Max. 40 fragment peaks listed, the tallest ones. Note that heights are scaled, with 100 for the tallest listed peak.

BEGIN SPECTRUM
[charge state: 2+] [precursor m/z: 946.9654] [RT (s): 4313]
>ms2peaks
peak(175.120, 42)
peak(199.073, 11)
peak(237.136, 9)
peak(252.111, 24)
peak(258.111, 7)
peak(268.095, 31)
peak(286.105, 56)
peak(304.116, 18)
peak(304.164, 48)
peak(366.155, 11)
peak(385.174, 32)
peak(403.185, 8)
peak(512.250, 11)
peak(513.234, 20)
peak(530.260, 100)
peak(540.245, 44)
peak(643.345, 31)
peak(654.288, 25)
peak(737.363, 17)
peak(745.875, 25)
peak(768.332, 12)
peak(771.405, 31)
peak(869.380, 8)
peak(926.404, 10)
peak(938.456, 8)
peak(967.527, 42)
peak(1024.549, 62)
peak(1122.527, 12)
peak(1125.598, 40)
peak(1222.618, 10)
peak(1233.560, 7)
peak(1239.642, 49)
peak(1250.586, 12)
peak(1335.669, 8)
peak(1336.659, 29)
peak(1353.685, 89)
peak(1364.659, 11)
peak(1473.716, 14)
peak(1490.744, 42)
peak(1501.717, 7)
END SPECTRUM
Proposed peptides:
1. (ac)-SSSVHNNTGPVQLPEER 0.99
Mods: acetylation on the N-terminus
Precursor mass error: +7.3 ppm
Matched intensity: 95%
Bond coverage: 12 of 16
Protein: YjeF N-terminal domain-containing protein 3 (Yjefn3, F6W8I0)
Protein positions: 2-18
Observed mass: 1891.916 Da
Residues the ladder does not order: S1-S3, P10-V11, P14-E15
Identified fragments:
175.12 → y1
304.16 → y2
530.26 → y4
643.35 → y5
771.41 → y6
967.53 → y8
1024.55 → y9
1125.60 → y10
1239.64 → y11
1353.69 → y12
1490.74 → y13
745.88 → y13++
304.12 → b3
403.19 → b4
540.25 → b5
654.29 → b6
768.33 → b7
869.38 → b8
926.40 → b9
1122.53 → b11
1250.59 → b12
512.25 → y4-H2O
513.23 → y4-NH3
1222.62 → y11-NH3
1335.67 → y12-H2O
1336.66 → y12-NH3
1473.72 → y13-NH3
737.36 → y13-NH3++
199.07 → b2-H2O
286.11 → b3-H2O
385.17 → b4-H2O
1233.56 → b12-NH3
938.46 → p-NH3++
237.14 → internal-VH
252.11 → internal-HN
366.16 → internal-HNN

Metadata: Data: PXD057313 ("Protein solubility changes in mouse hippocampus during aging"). This one is from Mus musculus. Digestion of the proteins employed trypsin. MS instrument: Orbitrap Exploris 480 | fragmentation: HCD.